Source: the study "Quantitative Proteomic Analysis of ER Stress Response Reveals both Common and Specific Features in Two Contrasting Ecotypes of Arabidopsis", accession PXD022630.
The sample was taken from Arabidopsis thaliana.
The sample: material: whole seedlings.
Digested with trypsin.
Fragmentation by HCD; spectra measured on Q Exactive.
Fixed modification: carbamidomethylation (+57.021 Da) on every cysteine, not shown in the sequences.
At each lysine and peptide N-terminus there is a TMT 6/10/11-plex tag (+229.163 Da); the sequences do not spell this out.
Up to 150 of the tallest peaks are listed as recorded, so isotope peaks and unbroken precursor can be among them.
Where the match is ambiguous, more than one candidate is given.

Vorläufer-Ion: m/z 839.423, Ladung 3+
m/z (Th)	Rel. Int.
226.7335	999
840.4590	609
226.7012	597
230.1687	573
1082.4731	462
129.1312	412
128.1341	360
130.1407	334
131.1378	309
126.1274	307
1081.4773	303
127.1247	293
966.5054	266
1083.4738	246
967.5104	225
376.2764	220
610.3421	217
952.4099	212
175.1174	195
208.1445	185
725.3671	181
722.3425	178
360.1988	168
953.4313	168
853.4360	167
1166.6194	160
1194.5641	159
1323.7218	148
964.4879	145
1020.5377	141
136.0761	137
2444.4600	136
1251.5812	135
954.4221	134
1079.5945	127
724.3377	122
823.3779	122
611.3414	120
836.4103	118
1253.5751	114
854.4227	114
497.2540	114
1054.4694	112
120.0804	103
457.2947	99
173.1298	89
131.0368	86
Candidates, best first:
1. TMMETEEIGVSILQDLHGQR (prob. 0.99)
Chemical formula: C103[13C]4H179N28[15N]O36S2
Explained intensity: 53%
Bond coverage: 15 of 19
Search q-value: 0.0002
Observed mass: 2515.247 Da
Order not fixed by the main ion series: T1-E4, G18-Q19
Assignments:
tag ion: 230.1687
reporter: 129.1312
reporter: 128.1341
reporter: 130.1407
reporter: 131.1378
reporter: 126.1274
b7+: 1081.4773
reporter: 127.1247
y8+: 966.5054
y8+ M+1: 967.5104
y5+: 610.3421
b6+: 952.4099
y1+: 175.1174
y6+: 725.3671
b4+: 722.3425
y3+: 360.1988
y7+: 853.4360
y10+: 1166.6194
b8+: 1194.5641
b9+: 1251.5812
y9+: 1079.5945
b5+: 823.3779
y5+ M+1: 611.3414
y7-NH3+: 836.4103
y4+: 497.2540